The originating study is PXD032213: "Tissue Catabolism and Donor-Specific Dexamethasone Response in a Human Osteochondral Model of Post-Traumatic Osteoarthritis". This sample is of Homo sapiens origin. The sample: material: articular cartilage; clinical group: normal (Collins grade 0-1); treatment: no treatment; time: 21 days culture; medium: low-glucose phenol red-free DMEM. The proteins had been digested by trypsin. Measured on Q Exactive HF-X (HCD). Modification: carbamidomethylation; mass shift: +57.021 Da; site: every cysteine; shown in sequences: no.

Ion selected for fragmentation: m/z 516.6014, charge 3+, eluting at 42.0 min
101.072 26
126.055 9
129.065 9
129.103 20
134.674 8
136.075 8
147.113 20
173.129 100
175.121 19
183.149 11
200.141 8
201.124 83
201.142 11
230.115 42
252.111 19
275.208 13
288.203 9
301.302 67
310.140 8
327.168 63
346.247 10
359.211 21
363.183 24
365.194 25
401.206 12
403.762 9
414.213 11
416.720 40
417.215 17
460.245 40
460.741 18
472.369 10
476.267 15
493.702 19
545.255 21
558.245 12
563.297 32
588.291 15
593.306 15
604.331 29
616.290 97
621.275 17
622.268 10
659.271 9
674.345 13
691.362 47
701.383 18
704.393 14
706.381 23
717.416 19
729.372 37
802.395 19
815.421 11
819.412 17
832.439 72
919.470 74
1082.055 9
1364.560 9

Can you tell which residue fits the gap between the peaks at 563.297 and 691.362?
A gap of 128.065 fits glutamine (Q), residue mass 128.059.

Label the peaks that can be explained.
616.290: b5; 691.362: y6; 729.372: b6; 563.297: y5; 101.072: imm. Q; 365.194: b6++; 363.183: y3; 545.255: b4; 175.121: y1; 802.395: y7-NH3; 701.383: a6; 819.412: y7; 588.291: a5; 593.306: b10++; 476.267: y4; 674.345: y6-NH3; 401.206: y7-H2O++; 414.213: b3

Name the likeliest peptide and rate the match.
RQEMAIQQSLGMR
Est. probability: 99%

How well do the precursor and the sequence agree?
The calculated m/z equals 516.5975; accordingly, the error equals +7.5 ppm.

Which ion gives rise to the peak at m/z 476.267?
It is y4 at m/z 476.267: the last 4 residues (LGMR), charge 1+.

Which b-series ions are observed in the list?
b3, b4, b5, b6 and b10.

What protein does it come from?
Coiled-coil domain-containing protein 80 (CCDC80, Q76M96), residues 900 to 912.